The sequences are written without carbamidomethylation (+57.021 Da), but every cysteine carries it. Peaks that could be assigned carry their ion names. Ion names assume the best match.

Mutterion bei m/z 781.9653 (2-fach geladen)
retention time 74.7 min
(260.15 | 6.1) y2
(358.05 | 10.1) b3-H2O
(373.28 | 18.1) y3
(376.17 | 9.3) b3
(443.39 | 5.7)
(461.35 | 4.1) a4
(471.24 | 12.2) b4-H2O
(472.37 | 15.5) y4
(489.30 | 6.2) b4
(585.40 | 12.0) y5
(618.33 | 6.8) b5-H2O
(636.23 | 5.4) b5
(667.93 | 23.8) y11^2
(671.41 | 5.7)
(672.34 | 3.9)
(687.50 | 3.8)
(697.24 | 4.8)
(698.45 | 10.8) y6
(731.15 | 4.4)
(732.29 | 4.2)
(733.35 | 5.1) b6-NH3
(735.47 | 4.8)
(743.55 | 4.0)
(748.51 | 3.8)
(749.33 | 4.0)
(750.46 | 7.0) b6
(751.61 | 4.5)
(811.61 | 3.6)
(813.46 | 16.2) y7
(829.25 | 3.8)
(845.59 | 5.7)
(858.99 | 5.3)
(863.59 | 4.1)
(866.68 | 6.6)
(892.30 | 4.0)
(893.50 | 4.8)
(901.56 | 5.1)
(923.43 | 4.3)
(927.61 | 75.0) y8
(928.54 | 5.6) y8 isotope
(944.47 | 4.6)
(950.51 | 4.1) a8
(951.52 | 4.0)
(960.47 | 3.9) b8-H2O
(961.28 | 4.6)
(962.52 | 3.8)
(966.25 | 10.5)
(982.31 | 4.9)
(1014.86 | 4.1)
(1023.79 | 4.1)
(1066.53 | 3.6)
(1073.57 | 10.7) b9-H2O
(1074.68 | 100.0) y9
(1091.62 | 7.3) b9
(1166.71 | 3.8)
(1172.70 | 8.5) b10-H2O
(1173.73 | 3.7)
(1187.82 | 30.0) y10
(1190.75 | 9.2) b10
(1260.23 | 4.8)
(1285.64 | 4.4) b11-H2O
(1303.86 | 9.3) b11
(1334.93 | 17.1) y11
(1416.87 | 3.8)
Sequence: EVFLFNDLLVILK
Match confidence: secure, 99%
Modified residues: none; Chemical formula: C77H123N15O19; Calculated mass: 1561.9120 Da; Explained intensity: 74%; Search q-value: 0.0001

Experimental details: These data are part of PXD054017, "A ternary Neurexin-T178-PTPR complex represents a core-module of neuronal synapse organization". The study's record names Mus musculus and Rattus norvegicus. Experimental condition: material: brain membrane fraction; treatment: control IgG affinity purification; method: Orbitrap Elite, CID top10. The digest was prepared with trypsin. Ion dissociation was performed by CID. The fragment scans are low resolution (about ±0.5 m/z).